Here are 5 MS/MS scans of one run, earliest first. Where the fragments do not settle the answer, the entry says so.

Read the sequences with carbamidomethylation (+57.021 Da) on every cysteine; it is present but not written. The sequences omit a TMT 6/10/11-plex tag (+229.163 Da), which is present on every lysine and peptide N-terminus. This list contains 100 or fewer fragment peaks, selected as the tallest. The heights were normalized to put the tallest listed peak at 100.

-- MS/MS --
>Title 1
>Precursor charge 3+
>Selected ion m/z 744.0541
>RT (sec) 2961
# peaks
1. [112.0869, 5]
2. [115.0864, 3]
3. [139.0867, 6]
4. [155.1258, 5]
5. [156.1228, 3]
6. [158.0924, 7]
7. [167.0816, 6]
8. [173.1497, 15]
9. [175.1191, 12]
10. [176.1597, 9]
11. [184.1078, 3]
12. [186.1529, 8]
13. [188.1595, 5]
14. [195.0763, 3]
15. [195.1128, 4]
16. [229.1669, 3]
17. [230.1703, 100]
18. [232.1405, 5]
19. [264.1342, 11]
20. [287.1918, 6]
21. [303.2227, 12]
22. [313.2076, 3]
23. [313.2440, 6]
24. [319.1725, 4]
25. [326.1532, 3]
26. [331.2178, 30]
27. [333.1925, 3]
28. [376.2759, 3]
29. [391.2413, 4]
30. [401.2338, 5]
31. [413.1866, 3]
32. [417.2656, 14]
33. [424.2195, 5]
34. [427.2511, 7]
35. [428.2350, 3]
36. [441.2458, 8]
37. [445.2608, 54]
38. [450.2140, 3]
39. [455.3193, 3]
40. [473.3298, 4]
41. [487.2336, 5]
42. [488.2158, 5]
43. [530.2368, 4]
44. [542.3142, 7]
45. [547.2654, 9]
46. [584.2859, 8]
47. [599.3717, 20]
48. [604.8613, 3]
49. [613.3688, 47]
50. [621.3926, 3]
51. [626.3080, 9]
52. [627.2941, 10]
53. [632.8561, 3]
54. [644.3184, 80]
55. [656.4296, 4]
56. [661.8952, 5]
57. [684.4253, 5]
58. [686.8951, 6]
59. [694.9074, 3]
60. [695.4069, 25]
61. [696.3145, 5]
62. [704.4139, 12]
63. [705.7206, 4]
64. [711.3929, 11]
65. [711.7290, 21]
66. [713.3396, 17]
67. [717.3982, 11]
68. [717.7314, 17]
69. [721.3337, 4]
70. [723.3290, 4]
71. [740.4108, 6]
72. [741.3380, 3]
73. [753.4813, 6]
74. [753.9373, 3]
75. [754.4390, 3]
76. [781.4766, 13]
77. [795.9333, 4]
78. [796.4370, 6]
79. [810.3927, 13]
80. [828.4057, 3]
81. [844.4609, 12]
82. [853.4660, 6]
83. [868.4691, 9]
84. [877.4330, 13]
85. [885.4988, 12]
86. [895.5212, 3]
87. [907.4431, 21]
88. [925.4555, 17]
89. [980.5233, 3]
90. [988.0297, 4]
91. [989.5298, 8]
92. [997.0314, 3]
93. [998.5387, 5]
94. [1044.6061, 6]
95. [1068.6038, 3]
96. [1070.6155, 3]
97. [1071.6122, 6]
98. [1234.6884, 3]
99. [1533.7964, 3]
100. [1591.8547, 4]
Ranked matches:
1) TNPPTQKPPS[+79.9663]PPMSGR [confident]
Annotation: 112.0869: Imm-R-NH3, 158.0924: y1-NH3, 175.1191: y1, 195.1128: int PP, 230.1703: cleaved tag, 232.1405: y2, 303.2227: a1, 319.1725: y3, 326.1532: int PPM, 331.2178: b1, 413.1866: int PPMS, 417.2656: a2, 424.2195: int PPTQ, 427.2511: b2-H2O, 428.2350: b2-NH3, 445.2608: b2, 450.2140: y4, 455.3193: int KP, 530.2368: y5-NH3, 542.3142: b3, 547.2654: y5, 604.8613: b7-NH3++, 613.3688: b7++, 626.3080: y6-H2O, 627.2941: y6-NH3, 632.8561: y10-H3PO4++, 644.3184: y6, 661.8952: b8++, 684.4253: int PTQK, 711.3929: parent-H3PO4+++, 711.7290: parent-H3PO4+++ 13C, 713.3396: y7-H3PO4, 740.4108: b5, 781.4766: int PPTQK, 795.9333: y13-H3PO4++, 796.4370: y13-H3PO4++ 13C, 810.3927: y8-H3PO4, 844.4609: y14-H3PO4++, 868.4691: b6, 907.4431: y9-H3PO4

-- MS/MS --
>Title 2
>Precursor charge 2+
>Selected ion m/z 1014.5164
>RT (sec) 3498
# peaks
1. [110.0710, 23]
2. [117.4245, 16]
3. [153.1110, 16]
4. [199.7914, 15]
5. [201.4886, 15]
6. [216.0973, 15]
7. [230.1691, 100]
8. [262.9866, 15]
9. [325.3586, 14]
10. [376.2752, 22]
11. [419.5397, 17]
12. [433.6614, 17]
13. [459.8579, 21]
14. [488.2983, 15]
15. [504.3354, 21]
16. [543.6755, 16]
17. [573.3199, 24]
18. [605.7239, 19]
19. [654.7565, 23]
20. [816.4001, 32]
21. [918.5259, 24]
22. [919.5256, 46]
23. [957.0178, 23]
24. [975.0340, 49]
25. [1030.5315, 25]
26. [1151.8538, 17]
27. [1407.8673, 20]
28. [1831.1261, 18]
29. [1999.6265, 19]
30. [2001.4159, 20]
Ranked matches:
1) SAQGSSS[+79.9663]PVPSMVQK [possible]
2) SAQGSS[+79.9663]SPVPSMVQK [unlikely]
3) SAQGS[+79.9663]SSPVPSMVQK [unlikely]
4) SAQGSSSPVPS[+79.9663]MVQK [unlikely]
Localization is not certain.
Annotation (top candidate): 230.1691: cleaved tag, 376.2752: y1, 488.2983: a3, 504.3354: y2, 573.3199: b4, 816.4001: b7-H3PO4, 918.5259: y6

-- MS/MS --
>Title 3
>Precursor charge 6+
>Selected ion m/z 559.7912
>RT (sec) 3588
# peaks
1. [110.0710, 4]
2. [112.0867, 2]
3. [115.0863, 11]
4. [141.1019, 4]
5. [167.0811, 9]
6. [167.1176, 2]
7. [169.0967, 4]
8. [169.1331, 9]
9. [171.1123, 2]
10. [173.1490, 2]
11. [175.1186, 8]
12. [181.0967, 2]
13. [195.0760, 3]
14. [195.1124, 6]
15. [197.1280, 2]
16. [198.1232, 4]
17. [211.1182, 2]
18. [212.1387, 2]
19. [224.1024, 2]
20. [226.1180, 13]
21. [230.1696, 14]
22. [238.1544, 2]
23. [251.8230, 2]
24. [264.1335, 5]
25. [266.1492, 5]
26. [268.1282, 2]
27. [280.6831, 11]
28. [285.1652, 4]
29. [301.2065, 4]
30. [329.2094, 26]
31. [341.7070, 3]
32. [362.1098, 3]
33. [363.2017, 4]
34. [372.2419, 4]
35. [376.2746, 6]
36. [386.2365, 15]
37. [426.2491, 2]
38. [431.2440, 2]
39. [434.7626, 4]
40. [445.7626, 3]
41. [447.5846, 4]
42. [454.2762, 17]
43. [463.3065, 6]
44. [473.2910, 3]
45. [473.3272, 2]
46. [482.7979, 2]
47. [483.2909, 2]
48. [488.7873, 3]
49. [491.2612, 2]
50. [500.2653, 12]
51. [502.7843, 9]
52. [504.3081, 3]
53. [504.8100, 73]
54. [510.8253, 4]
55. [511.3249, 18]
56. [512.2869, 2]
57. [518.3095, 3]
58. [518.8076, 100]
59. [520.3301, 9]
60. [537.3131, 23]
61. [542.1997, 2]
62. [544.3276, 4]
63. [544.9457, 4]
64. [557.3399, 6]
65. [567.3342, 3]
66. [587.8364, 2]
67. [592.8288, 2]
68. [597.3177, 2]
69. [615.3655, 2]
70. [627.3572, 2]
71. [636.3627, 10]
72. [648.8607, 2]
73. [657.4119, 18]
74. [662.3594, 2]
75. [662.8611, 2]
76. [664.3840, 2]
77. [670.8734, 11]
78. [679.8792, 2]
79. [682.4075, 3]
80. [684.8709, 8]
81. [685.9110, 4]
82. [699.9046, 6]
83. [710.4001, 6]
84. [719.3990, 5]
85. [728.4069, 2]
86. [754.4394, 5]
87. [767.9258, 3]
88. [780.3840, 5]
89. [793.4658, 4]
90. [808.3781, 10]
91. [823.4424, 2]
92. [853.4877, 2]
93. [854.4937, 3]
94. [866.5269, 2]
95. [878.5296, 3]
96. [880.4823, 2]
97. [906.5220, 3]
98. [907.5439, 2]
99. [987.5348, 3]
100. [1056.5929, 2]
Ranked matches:
1) AATAARPPAPPPAPQPPS[+79.9663]PTPS[+79.9663]PPRPTLAR [probable]
Annotation: 112.0867: Imm-R-NH3, 175.1186: y1, 230.1696: cleaved tag, 266.1492: int PPA, 301.2065: b1, 362.1098: int PPS[+79.9663], 363.2017: int PPAP, 372.2419: b2, 386.2365: b6++, 426.2491: b7-NH3++, 434.7626: b7++, 445.7626: y8-NH3++, 454.2762: y8++, 473.2910: b3, 483.2909: b8++, 488.7873: y9-H3PO4++, 491.2612: int PPAPQ, 518.8076: b9++, 537.3131: y10-H3PO4++, 544.3276: b4, 557.3399: y5, 567.3342: b10++, 587.8364: y11-H3PO4++, 615.3655: b5, 636.3627: y12-H3PO4++, 664.3840: b12++, 699.9046: b13++, 754.4394: b6-NH3, 793.4658: y7-NH3, 808.3781: y14-H2O++, 907.5439: y8

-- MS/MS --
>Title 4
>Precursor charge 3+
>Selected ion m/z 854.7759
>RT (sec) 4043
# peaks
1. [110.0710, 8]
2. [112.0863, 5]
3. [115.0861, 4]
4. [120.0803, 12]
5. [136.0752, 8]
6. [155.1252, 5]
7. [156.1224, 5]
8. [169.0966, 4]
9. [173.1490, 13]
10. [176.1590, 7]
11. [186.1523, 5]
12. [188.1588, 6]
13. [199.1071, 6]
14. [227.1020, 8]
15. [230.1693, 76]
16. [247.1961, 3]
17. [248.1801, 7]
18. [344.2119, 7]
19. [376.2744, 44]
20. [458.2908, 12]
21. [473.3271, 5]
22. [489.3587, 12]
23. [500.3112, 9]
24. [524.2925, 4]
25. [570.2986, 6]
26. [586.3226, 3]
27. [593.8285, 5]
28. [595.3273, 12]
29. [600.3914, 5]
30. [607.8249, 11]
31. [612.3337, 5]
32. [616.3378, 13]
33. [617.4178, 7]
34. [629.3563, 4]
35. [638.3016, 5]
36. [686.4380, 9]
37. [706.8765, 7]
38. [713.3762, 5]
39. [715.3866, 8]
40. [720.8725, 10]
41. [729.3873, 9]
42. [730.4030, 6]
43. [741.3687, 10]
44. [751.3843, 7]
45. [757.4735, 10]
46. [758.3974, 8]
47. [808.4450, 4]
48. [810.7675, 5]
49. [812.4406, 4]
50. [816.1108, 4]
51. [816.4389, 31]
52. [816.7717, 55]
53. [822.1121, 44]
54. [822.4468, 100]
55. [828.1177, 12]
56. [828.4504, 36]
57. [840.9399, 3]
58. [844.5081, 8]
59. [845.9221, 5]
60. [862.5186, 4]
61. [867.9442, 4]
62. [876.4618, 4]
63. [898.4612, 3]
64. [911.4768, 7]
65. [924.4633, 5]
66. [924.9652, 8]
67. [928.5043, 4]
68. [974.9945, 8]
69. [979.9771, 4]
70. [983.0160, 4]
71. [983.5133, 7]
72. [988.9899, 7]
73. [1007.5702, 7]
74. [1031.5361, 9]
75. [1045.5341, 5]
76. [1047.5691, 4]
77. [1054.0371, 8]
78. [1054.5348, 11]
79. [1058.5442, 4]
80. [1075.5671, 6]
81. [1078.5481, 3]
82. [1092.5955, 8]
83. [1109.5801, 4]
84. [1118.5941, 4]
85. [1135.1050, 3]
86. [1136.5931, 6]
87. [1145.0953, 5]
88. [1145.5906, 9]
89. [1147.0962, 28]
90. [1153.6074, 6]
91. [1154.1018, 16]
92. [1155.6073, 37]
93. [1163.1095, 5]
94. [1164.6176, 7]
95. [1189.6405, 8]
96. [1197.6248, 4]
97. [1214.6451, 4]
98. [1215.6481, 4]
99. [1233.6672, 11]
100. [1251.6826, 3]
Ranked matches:
1) NREELGFRPEYSAS[+79.9663]QLK [probable]
Annotation: 112.0863: Imm-R-NH3, 120.0803: Imm-F, 136.0752: Imm-Y, 230.1693: cleaved tag, 344.2119: b1, 376.2744: y1, 489.3587: y2, 500.3112: b2, 600.3914: y3-NH3, 607.8249: b8-NH3++, 612.3337: b3-NH3, 616.3378: b8++, 617.4178: y3, 629.3563: b3, 686.4380: y4-H3PO4, 720.8725: b10-NH3++, 729.3873: b10++, 730.4030: a4, 741.3687: b4-NH3, 757.4735: y5-H3PO4, 758.3974: b4, 822.1121: parent-H3PO4+++, 822.4468: parent-H3PO4+++ 13C, 844.5081: y6-H3PO4, 845.9221: b12-NH3++, 911.4768: b6-NH3, 924.4633: y6-H2O, 928.5043: b6, 983.0160: y15-H3PO4++, 983.5133: y15-H3PO4++ 13C, 1007.5702: y7-H3PO4, 1047.5691: a7, 1058.5442: b7-NH3, 1075.5671: b7, 1214.6451: b8-NH3, 1215.6481: b8-NH3 13C, 1233.6672: y9-H3PO4

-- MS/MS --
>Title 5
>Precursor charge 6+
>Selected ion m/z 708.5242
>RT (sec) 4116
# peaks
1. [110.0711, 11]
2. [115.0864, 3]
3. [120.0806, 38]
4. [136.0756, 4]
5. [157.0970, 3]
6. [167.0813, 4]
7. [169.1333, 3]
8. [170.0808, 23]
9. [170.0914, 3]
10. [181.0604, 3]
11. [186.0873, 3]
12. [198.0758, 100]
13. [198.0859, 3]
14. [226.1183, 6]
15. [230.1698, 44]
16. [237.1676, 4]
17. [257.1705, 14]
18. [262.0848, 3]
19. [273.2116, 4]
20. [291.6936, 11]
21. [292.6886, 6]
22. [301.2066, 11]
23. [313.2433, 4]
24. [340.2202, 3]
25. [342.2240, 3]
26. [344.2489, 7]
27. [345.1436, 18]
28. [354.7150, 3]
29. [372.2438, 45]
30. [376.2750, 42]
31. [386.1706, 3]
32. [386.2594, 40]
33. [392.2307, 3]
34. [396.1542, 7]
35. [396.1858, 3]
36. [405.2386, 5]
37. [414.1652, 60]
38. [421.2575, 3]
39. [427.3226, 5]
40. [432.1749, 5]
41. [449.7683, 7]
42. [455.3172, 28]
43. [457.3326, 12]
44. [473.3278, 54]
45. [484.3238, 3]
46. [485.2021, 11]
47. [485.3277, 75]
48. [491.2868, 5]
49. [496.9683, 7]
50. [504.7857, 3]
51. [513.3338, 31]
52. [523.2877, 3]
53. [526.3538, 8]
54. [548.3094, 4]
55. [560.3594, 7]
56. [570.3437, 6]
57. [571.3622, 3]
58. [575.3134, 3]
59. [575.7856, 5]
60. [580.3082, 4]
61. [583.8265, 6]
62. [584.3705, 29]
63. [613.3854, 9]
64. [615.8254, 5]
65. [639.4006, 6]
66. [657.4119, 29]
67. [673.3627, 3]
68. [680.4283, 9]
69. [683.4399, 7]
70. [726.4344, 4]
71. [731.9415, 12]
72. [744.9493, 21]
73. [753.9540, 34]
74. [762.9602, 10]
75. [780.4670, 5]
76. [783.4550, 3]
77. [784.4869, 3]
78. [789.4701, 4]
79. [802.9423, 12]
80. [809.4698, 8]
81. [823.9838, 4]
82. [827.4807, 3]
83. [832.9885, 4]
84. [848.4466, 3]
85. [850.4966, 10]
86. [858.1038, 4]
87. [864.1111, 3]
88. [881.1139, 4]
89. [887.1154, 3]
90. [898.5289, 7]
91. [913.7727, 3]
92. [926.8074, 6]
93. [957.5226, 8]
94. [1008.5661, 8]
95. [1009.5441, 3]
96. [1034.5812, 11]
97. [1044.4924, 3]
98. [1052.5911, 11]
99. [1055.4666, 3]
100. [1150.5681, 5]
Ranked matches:
1) AAIPPPVYEEQDRPRS[+79.9663]PTGPSNSFLANM[+15.9949]GGTVAHK [possible]
2) AAIPPPVY[+79.9663]EEQDRPRSPTGPSNSFLANM[+15.9949]GGTVAHK [unlikely]
3) AAIPPPVYEEQDRPRSPTGPSNS[+79.9663]FLANM[+15.9949]GGTVAHK [unlikely]
4) AAIPPPVYEEQDRPRSPTGPS[+79.9663]NSFLANM[+15.9949]GGTVAHK [unlikely]
Localization is not certain.
Annotation (top candidate): 110.0711: Imm-H, 120.0806: Imm-F, 136.0756: Imm-Y, 230.1698: cleaved tag, 257.1705: y2++, 262.0848: int M[+15.9949]GG, 273.2116: a1, 292.6886: y3++, 301.2066: b1, 342.2240: y4++, 344.2489: a2, 372.2438: b2, 376.2750: y1, 421.2575: y6++, 449.7683: y7++, 457.3326: a3, 485.3277: b3, 491.2868: y8-CH4SO++, 513.3338: y2, 523.2877: y8++, 548.3094: y9-CH4SO++, 580.3082: y9++, 583.8265: y10-CH4SO++, 584.3705: y3, 615.8254: y10++, 683.4399: y4, 784.4869: y5, 848.4466: b13++, 898.5289: y7, 1009.5441: b16-H3PO4++

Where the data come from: Sample source (organism): Homo sapiens. The sample was digested using trypsin. Which instrument? Q Exactive.